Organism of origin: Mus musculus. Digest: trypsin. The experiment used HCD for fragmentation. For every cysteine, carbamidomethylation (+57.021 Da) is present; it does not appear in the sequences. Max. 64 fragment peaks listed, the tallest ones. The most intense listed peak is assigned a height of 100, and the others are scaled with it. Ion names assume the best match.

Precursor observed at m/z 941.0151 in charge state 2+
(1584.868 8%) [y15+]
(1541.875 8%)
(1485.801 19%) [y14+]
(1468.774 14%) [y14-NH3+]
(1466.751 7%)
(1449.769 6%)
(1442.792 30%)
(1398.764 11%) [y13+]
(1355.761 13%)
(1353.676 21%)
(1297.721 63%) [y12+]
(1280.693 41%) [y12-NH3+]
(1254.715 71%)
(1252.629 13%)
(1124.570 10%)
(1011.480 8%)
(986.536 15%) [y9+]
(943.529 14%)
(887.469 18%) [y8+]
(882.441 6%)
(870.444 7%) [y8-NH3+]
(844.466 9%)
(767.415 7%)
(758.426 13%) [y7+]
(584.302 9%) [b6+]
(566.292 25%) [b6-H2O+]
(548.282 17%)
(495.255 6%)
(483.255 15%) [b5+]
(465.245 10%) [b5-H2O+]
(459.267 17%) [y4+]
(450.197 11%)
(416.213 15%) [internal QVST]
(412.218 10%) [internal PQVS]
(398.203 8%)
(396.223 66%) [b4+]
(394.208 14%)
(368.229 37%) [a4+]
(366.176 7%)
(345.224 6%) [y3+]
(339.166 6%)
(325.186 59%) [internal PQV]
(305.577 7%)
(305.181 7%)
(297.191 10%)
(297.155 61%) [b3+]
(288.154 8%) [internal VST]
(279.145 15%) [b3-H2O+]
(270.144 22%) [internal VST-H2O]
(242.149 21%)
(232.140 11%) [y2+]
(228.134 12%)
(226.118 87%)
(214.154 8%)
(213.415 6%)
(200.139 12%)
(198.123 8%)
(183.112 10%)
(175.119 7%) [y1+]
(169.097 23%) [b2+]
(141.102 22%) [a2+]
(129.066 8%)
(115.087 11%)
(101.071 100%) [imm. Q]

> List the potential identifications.
APQVSTPTLVEAAR[Deamidated]NLGR
Chance of being right: 90%

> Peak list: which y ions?
y1, y2, y3, y4, y7, y8, y9, y12, y13, y14 and y15.

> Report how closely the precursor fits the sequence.
Calculation gives m/z 941.0131, hence an error of +2.2 ppm.

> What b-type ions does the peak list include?
b2, b3, b4, b5 and b6.

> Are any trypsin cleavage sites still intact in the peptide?
None present.